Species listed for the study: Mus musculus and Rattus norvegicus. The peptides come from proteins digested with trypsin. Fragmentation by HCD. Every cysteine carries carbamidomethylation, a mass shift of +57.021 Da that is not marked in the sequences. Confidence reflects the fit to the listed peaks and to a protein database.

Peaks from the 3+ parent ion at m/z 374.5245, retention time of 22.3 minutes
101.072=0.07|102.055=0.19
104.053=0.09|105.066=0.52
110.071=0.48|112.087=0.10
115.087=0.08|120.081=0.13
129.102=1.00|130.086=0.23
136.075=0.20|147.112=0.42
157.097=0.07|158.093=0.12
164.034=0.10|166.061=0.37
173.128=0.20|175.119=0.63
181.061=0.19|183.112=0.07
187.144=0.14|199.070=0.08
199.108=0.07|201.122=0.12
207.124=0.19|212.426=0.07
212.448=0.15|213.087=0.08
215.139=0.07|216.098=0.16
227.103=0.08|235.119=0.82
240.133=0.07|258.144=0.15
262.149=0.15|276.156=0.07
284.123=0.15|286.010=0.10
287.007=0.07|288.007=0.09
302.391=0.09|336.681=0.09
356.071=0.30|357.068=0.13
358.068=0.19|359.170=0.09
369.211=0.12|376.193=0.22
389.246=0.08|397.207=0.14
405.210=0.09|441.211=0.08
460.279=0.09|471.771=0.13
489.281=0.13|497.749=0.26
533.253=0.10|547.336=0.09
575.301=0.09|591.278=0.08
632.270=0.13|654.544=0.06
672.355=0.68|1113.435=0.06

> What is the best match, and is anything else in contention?
SQPHPDAIEK
ID confidence: 0.99
Alternative assignments: n/a

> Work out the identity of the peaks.
mz,ion
101.072,imm Q
102.055,imm E
110.071,imm H
129.102,y1-H2O
130.086,y1-NH3
147.112,y1
199.070,b2-NH3
216.098,b2
258.144,y2-H2O
276.156,y2
284.123,internal PDA
336.681,y6^2+
397.207,internal PDAI
405.210,y7^2+
460.279,y4
575.301,y5
672.355,y6

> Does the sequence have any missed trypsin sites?
The peptide contains none.

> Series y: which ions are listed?
y1, y2, y4, y5, y6 and y7.

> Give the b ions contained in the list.
b2.

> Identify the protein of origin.
Stonin-2 (Ston2, Q8BZ60, Mus musculus), residues 372 to 381.